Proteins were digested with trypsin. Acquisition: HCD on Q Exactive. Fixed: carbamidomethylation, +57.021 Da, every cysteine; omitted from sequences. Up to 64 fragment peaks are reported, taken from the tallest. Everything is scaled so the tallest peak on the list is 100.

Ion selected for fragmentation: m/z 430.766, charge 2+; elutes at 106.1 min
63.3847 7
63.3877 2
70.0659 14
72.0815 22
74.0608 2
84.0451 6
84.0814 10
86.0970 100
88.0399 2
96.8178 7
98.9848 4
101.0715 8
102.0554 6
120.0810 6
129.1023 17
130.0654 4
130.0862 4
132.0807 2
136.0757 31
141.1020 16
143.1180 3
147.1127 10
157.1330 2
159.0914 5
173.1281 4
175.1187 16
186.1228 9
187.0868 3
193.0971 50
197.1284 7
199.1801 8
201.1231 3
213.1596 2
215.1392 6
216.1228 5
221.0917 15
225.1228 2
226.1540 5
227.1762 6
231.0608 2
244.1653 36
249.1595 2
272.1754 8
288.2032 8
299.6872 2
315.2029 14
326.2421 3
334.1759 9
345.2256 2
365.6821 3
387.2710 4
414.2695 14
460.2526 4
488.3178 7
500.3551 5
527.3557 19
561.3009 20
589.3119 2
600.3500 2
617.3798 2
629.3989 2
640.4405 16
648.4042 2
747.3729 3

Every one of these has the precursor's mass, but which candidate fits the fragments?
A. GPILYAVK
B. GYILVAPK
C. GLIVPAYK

B, GYILVAPK. b and y ions matched to peaks: 1 for A, 8 for B and 1 for C.

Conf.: confident, 99%
Peak annotations: 86.0970 [immonium L/I] | 193.0971 [a2] | 244.1653 [y2] | 136.0757 [immonium Y] | 72.0815 [immonium V] | 527.3557 [y5] | 129.1023 [y1-H2O] | 640.4405 [y6] | 221.0917 [b2] | 70.0659 [immonium P] | 414.2695 [y4] | 315.2029 [y3] | 147.1127 [y1] | 84.0814 [immonium K-NH3] | 334.1759 [b3] | 199.1801 [internal IL-CO] | 227.1762 [internal IL] | 226.1540 [y2-H2O] | 130.0862 [y1-NH3] | 326.2421 [internal ILV] | 213.1596 [internal LV]